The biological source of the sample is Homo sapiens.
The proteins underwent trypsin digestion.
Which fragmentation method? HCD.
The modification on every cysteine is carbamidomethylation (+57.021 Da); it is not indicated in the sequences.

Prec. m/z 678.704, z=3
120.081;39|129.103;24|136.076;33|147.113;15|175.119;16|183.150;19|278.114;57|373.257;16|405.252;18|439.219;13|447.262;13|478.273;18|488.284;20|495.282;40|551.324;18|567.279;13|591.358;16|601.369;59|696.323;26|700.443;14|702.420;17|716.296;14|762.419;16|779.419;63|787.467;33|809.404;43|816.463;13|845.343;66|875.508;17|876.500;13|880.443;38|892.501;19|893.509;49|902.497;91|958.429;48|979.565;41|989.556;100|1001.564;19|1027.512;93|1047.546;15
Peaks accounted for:
ion	m/z
y1	147.11
y3	439.22
y4	567.28
y5	696.32
y6	809.40
y7	880.44
y8	1027.51
b8	893.51
b8 2+	447.26
y1-H2O	129.10
b5-H2O	551.32
b7-H2O	762.42
b8-H2O	875.51
b9-NH3	989.56
b9-NH3 2+	495.28
immonium F	120.08
immonium Y	136.08
Likeliest peptide: ETKPIPNLIFAIEQYEK isolated at M+1
Estimated confidence: 90%
Not ruled out: -
Molecular formula: C95H149N21O28
Calculated mass: 2032.0881 Da
Explained intensity: 46%
Protein's organism: Homo sapiens
Neutral mass: 2033.090 Da (M+1 peak)
Residues whose order the peaks leave open: E1-L8, Y15-E16